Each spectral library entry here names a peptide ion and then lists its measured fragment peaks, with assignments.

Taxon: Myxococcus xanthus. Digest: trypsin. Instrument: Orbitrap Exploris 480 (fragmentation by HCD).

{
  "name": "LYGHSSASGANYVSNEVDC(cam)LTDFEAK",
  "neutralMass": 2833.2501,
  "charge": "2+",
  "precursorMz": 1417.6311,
  "mass_to_charge": [329.182, 347.192, 443.240, 471.235, 494.261, 540.258, 558.266, 609.286, 627.287, 645.299, 698.325, 710.334, 716.336, 785.354, 803.368, 823.420, 860.387, 931.425, 983.449, 1045.469, 1098.477, 1180.534, 1197.543, 1208.530, 1251.054, 1271.060, 1279.573, 1307.599, 1309.588, 1310.066, 1326.590, 1345.087, 1361.102, 1361.598, 1394.632, 1399.632, 1400.127, 1408.638, 1409.133, 1410.607, 1440.636, 1508.675, 1509.667, 1527.662, 1626.730, 1637.719, 1736.796, 1737.778, 1738.749, 1789.804, 1851.820, 1853.781, 1903.844, 1905.808, 1974.868, 2011.852, 2031.909, 2118.942, 2124.943, 2189.982, 2277.006, 2341.015, 2364.038, 2618.128],
  "y": [10.4, 18.7, 19.2, 27.2, 63.7, 6.1, 28.5, 28.1, 8.8, 13.4, 14.8, 35.5, 31.1, 11.0, 21.4, 12.0, 9.6, 30.8, 50.1, 23.8, 36.8, 6.2, 18.7, 33.5, 11.7, 6.3, 29.2, 61.6, 19.2, 6.2, 13.8, 5.7, 5.7, 11.4, 11.3, 7.3, 18.3, 41.4, 100.0, 9.0, 13.4, 9.3, 11.3, 64.3, 27.2, 16.4, 22.0, 18.7, 5.8, 16.3, 26.1, 7.6, 19.6, 6.1, 6.4, 5.9, 18.4, 25.0, 12.0, 11.9, 17.6, 19.0, 18.5, 5.7],
  "ann": ["y3-18", "y3", "a4", "b4", "y4", "b5-18", "b5", "y5", "b6-18", "b6", "b7-18", "y6", "b7", "b8-18", "b8", "y7", "b9", "b10", "y8", "b11", "y9", "y10-17", "y10", "b12", "y23^2+", "y24-17^2+", "y24^2+", "b13", "", "", "y11", "", "y25^2+", "y25^2+ isotope", "b14", "", "", "p-18^2+", "p-17^2+", "", "y12", "b15", "y13-18", "y13", "y14", "b16", "b17", "", "", "y15", "b18", "", "y16", "", "y17", "b19", "y18", "y19", "b20", "y20", "y21", "b22", "y22", ""]
}
Chance of being right: 99%

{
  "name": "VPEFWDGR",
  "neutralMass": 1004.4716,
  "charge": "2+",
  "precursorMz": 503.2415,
  "mass_to_charge": [251.103, 254.149, 256.167, 263.102, 266.160, 267.149, 276.133, 276.165, 281.051, 282.050, 284.171, 286.139, 299.062, 300.059, 325.187, 326.171, 329.180, 341.016, 343.196, 344.976, 347.168, 359.028, 374.169, 395.739, 399.223, 403.231, 410.170, 415.037, 416.035, 453.709, 468.239, 517.262, 521.203, 529.358, 533.247, 550.300, 612.346, 644.399, 645.314, 645.815, 647.322, 663.394, 664.376, 675.274, 680.315, 699.379, 700.374, 750.414, 757.482, 770.423, 776.386, 780.383, 791.343, 793.419, 803.432, 809.358, 810.389, 821.451, 874.464, 885.442, 892.489, 906.412, 909.467, 1032.516],
  "y": [9.2, 5.9, 7.6, 8.5, 7.1, 7.7, 4.0, 4.1, 44.2, 5.7, 13.4, 6.3, 50.2, 5.0, 7.5, 4.4, 4.6, 6.2, 5.1, 11.0, 7.1, 9.4, 6.0, 6.9, 7.4, 9.2, 4.6, 26.4, 5.3, 87.6, 4.3, 5.0, 4.5, 4.1, 18.4, 41.3, 10.8, 26.5, 7.8, 8.6, 7.0, 15.3, 4.3, 4.2, 50.1, 14.5, 5.5, 42.2, 29.0, 9.0, 4.6, 5.1, 4.2, 10.0, 5.3, 39.1, 43.1, 100.0, 5.3, 15.7, 61.0, 19.8, 14.6, 8.1],
  "ann": ["", "", "", "", "", "", "", "", "", "", "", "", "", "", "", "b3", "", "", "", "", "y3", "", "PEF internal", "", "", "", "", "", "", "y7^2+", "", "", "", "", "y4", "", "", "", "", "", "", "", "", "PEFWD internal", "y5", "", "", "", "", "", "", "", "y6-18", "", "", "y6", "", "", "", "", "", "y7", "", ""]
}
Chance of being right: 99%